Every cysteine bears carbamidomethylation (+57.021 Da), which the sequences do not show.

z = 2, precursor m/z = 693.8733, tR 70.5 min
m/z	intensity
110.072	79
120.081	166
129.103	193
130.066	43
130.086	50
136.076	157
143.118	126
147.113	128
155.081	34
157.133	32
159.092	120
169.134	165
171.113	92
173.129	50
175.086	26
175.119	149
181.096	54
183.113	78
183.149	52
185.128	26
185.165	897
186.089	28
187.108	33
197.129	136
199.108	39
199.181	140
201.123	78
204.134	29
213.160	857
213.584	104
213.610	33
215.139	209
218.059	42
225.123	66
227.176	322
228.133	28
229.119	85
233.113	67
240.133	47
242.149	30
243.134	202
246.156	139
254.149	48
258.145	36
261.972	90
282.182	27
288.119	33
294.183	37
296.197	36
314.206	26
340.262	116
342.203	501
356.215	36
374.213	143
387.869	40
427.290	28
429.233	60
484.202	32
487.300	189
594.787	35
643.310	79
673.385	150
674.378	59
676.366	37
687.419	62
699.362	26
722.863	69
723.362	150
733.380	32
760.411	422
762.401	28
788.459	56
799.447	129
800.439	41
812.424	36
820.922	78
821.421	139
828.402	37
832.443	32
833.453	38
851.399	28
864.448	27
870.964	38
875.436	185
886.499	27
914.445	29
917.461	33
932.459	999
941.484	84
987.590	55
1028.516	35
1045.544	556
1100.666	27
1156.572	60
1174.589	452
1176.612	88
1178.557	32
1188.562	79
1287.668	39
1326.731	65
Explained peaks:
175.119 → y(1)
246.156 → y(2)
374.213 → y(3)
487.300 → y(4)
673.385 → y(5)
760.411 → y(6)
875.436 → y(7)
932.459 → y(8)
1045.544 → y(9)
1174.589 → y(10)
1287.668 → y(11)
213.160 → b(2)
342.203 → b(3)
914.445 → y(8)-H2O
1028.516 → y(9)-NH3
1156.572 → y(10)-H2O
185.165 → a(2)
314.206 → a(3)
143.118 → internal IG-CO
171.113 → internal IG
215.139 → internal LE-CO
225.123 → internal LE-H2O
242.149 → internal LQ
243.134 → internal LE
159.092 → imm. W
Potential peptides:
1. VLEIGDSWLQAR (very strong)
Mods: none | Theoretical neutral mass: 1385.7303 Da | Mass error: +1.2 ppm | Intensity explained: 58% | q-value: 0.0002 | From protein: Pyruvate kinase (pklr, Q7SXK3) | Position in protein: 191-202 | Species: Danio rerio

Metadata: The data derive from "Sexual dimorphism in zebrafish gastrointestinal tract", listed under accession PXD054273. Sample species: Danio rerio. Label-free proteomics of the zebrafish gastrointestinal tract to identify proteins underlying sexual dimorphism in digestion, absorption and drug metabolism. Recorded for this sample: material: gastrointestinal tract. Cleavage enzyme: trypsin. Recorded with HCD fragmentation (instrument: Q Exactive HF).